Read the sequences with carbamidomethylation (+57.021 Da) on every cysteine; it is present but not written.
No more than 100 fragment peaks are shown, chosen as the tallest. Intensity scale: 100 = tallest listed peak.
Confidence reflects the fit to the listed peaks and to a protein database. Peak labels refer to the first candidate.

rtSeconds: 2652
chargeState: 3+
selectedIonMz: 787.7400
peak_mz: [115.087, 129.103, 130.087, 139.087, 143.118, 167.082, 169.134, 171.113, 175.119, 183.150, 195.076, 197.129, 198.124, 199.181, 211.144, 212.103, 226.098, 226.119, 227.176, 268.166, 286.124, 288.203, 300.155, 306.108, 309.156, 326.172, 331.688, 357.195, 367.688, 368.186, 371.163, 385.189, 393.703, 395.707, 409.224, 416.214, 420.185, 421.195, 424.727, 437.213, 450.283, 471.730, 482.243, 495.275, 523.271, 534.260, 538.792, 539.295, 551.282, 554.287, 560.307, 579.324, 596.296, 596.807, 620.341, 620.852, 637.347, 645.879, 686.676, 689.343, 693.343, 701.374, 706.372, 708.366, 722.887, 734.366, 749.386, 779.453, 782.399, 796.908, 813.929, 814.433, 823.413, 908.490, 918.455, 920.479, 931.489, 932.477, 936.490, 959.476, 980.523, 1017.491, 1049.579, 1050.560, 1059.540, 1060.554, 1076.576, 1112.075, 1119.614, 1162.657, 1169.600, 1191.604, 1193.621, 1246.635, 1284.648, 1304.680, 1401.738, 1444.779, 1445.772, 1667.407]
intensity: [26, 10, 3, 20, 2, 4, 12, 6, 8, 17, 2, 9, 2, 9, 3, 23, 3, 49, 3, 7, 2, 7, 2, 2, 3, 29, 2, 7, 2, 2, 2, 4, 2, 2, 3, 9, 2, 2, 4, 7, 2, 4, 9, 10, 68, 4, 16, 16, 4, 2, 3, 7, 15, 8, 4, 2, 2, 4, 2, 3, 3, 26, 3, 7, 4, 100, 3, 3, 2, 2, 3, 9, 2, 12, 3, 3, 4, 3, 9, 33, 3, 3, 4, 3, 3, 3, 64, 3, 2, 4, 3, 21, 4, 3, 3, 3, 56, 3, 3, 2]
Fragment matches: y9 1076.576, y12 1401.738, int PID 326.172, y12^2 701.374, y10 1191.604, y9^2 isotope 539.295, y9^2 538.792, y7 908.490, y1 175.119, int PNPQ 437.213, y5 708.366, y4 579.324, int EEFK 534.260, int MGPV 385.189, int PQPID 551.282, y11 1304.680, y14^2 813.929, int PNP 309.156, y9-NH3 1059.540, y3 450.283, int MGP 286.124
Peptide call: (ac)-PMGPVPNPQPIDPASLEEFKR
Confidence in the match: 90%
Modified residues: acetylation on the N-terminus
Chemical formula: C106H165N27O32S
Matched intensity: 32%
Organism: Homo sapiens
Measured neutral mass: 2360.198 Da

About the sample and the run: Biological source: Homo sapiens. Proteolysis was carried out with trypsin. Fragmentation by HCD.